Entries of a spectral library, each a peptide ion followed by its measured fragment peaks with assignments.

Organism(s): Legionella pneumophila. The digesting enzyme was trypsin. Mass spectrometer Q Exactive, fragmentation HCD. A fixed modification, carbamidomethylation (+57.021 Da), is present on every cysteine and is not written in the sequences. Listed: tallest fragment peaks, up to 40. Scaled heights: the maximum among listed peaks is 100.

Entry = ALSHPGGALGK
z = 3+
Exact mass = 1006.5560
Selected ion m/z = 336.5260
Ion m/z     Relative %  label
110.072     40          imm H
120.081     8
129.102     19          y1-H2O
130.086     11          y1-NH3
144.081     12
147.113     12          y1
152.082     5
157.134     71          a2
166.061     6
167.093     7
173.129     5
175.119     5
179.093     6
185.129     9           b2
186.124     4           y2-H2O
187.144     13
195.088     10
197.103     18          SH-CO internal
200.139     6
204.134     12          y2
207.088     9           SH-H2O internal
208.072     22
213.050     8
225.098     87          SH internal
283.140     22          PGGA internal
300.179     6           y7++
302.366     8
317.218     13          y3
320.172     11          LSH-H2O internal
338.182     9           LSH internal
368.229     10
396.224     15          PGGAL internal
425.251     6
445.277     5           y5
453.246     6           PGGALG internal
459.267     14
471.257     7
502.298     14          y6
581.341     7
599.352     100         y7
$$$$
Reliability: 0.99

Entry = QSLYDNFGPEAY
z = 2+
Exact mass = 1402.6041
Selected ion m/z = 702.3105
Ion m/z     Relative %  label
101.071     12          a1
102.055     10          imm E
120.081     48          imm F
127.087     12          GP-CO internal
129.102     16
136.076     85          imm Y
143.118     31
155.081     26          GP internal
165.055     36
171.113     13
173.129     11          SL-CO internal
182.081     93          y1
199.108     27          PE-CO internal
201.087     16          EA internal
201.123     12          SL internal
207.113     9
215.139     11
216.098     11          b2
227.103     100         PE internal
228.134     10
229.155     13
253.118     38          y2
256.129     10
284.124     46          GPE internal
298.140     47          PEA internal
302.366     44
311.171     13          b3-H2O
312.155     9           b3-NH3
329.182     18          b3
355.161     23          GPEA internal
373.208     11
475.219     9           b4-NH3
479.214     23          y4
536.235     10          y5
589.262     13          b5-H2O
721.315     11          b6
851.357     18          b7-NH3
907.394     15          b8-H2O
908.378     19          b8-NH3
925.406     17          b8
$$$$
Reliability: 0.99

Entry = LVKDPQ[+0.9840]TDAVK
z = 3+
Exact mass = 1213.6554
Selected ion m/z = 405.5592
Ion m/z     Relative %  label
102.055     12
110.072     7
120.081     6
129.102     100         y1-H2O
130.086     19          y1-NH3
136.076     20
147.113     30          y1
165.055     9
175.119     10
182.081     13
185.165     52          a2
199.108     8           PQ[+0.9840]-CO internal
213.160     10          b2
215.019     7
217.082     5           TD internal
226.119     13
227.103     10          PQ[+0.9840] internal
228.171     13          y2-H2O
244.129     13          KD internal
246.181     9           y2
262.151     6
272.124     7
288.119     18          TDA internal
303.178     6
317.218     14          y3
343.197     13          VKD internal
380.198     6           y7++
414.189     16
432.245     12          y4
442.230     8
447.231     7
456.282     12          b4
470.225     6           KDPQ[+0.9840] internal
501.759     17          y9++
533.293     30          y5
644.325     7           y6-H2O
741.379     7           y7-H2O
759.389     46          y7
856.404     6           y8-H2O
874.416     25          y8
$$$$
Reliability: 0.98